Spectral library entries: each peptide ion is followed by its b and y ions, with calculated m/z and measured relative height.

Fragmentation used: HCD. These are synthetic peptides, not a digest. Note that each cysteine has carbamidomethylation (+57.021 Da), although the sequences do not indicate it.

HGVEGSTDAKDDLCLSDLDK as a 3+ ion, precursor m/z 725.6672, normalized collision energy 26
(147.113,30) y1
(195.088,30) b2
(262.140,20) y2
(294.156,20) b3
(375.224,40) y3
(423.199,10) b4
(549.247,30) b11++
(577.283,30) y5
(606.760,50) b12++
(661.319,20) y11++
(663.302,20) b13++
(690.367,20) y6
(696.837,100) y12++
(783.327,80) b8
(799.859,10) b15++
(850.398,40) y7
(854.364,50) b9
(876.901,30) y16++
(900.889,50) b17++
(941.423,40) y17++
(963.482,30) y8
(990.957,50) y18++
(1014.944,40) b19++
(1019.468,100) y19++
(1078.509,20) y9
(1193.535,60) y10

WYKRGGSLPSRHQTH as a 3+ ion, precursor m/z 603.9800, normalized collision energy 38
(156.077,100) y1
(257.124,16) y2
(350.150,3) b2
(385.183,3) y3
(431.718,12) y7++
(474.756,3) b8++
(522.242,4) y4
(588.797,3) y11++
(634.346,2) b4
(644.849,11) b11++
(713.379,12) b12++
(730.895,7) y13++
(748.389,3) b6
(765.375,4) y6
(777.408,14) b13++
(812.427,12) y14++
(827.932,9) b14++
(862.428,22) y7
(948.505,9) b8

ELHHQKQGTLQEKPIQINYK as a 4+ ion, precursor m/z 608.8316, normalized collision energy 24
(380.193,20) b3
(387.206,20) b6++
(438.253,80) y7++
(451.236,20) b7++
(639.358,20) y16+++
(665.362,20) y5
(685.044,80) y17+++
(687.393,20) y11++
(715.363,60) b12++
(730.731,80) y18+++
(766.428,80) y13++
(779.410,40) b13++
(830.457,40) y14++
(875.499,100) y7

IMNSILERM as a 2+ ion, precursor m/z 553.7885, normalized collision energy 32
(150.058,3) y1
(245.132,18) b2
(306.159,6) y2
(359.175,4) b3
(435.202,9) y3
(446.207,4) b4
(497.246,2) y8++
(548.286,34) y4
(661.370,14) y5
(672.375,2) b6
(748.402,32) y6
(862.445,100) y7
(993.486,34) y8

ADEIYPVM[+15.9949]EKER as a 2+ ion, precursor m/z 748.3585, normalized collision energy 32
(175.119,7) y1
(187.071,38) b2
(304.162,2) y2
(316.114,100) b3
(404.205,2) y6++
(429.198,28) b4
(432.257,6) y3
(452.731,28) y7++
(534.263,26) y8++
(561.299,4) y4
(590.805,2) y9++
(592.261,3) b5
(655.326,3) y10++
(708.334,6) y5
(712.840,1) y11++
(807.403,5) y6
(904.456,80) y7
(1067.519,31) y8
(1180.603,3) y9

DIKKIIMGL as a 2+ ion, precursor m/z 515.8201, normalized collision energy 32
(132.102,100) y1
(189.123,95) y2
(229.118,17) b2
(320.164,41) y3
(357.213,5) b3
(401.765,33) y7++
(421.762,5) b7++
(433.248,7) y4
(450.273,7) b8++
(458.307,64) y8++
(485.308,17) b4
(546.332,3) y5
(598.392,34) b5
(674.427,48) y6
(711.476,40) b6
(802.522,91) y7
(842.517,24) b7